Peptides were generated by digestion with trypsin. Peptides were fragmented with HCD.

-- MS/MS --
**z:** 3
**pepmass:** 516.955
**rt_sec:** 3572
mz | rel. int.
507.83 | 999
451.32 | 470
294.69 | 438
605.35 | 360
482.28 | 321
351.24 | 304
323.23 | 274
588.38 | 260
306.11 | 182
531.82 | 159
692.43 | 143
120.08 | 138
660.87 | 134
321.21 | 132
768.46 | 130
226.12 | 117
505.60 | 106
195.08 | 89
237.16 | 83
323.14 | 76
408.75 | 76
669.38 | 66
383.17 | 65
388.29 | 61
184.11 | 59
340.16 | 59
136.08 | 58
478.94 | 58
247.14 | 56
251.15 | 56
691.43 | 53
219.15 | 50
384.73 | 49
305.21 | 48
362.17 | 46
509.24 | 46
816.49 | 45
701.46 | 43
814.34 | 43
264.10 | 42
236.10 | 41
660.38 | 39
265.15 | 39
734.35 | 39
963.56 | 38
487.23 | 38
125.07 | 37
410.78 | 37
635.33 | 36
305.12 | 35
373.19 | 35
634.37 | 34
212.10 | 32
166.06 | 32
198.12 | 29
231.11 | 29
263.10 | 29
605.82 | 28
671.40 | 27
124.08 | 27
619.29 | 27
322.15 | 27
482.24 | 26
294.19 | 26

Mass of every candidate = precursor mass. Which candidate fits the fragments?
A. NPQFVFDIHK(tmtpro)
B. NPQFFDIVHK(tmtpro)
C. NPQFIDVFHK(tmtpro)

Best fit: A
In terms of matched b and y ions, the counts are 15 for A, 9 for B and 9 for C.

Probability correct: 0.99
Annotated peaks:
- Imm-F, 120.08
- a2, 184.11
- b2-NH3, 195.08
- int(PQ-CO), 198.12
- b2, 212.10
- int(FV-CO), 219.15
- int(PQ), 226.12
- int(FV), 247.14
- int(IH), 251.15
- int(FD), 263.10
- y2++, 294.69
- tag ion, 305.21
- b3-H2O, 322.15
- b3-NH3, 323.14
- b3, 340.16
- y3++, 351.24
- int(VFD), 362.17
- int(PQF), 373.19
- y4++, 408.75
- y1, 451.32
- y9+++, 478.94
- y5++, 482.28
- b4, 487.23
- int(FVFD), 509.24
- y6++, 531.82
- y2, 588.38
- y7++, 605.35
- y8-H2O++, 660.38
- y8-NH3++, 660.87
- y8++, 669.38
- y3, 701.46
- int(PQFVFD), 734.35
- y4, 816.49
- y5, 963.56